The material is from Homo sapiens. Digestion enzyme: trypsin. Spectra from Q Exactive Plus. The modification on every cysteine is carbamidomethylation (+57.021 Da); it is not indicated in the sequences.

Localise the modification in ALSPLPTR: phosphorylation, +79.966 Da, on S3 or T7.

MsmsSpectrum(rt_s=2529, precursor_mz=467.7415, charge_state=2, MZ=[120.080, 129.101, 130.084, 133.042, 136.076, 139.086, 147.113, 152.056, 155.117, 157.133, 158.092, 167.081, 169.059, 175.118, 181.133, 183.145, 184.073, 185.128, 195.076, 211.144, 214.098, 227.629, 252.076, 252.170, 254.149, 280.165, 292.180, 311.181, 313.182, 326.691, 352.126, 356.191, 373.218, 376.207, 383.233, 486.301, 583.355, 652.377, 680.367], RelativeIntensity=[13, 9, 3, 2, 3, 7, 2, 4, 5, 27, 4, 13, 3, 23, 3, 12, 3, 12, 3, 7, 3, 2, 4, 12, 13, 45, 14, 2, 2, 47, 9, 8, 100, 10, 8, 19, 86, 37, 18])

Modified at S3: ALS[Phospho]PLPTR. S3, not T7, is consistent with y3 at 373.218, y4 at 486.301 and y5 at 583.355.

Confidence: confident, 99%
Explained peaks: 157.13 (a2), 158.09 (y1-NH3), 175.12 (y1), 185.13 (b2), 211.14 (int PL), 254.15 (b3-H3PO4), 292.18 (y5²⁺), 326.69 (y6-H3PO4²⁺), 352.13 (b3), 356.19 (y3-NH3), 373.22 (y3), 383.23 (y7-H3PO4²⁺), 486.30 (y4), 583.36 (y5), 652.38 (y6-H3PO4)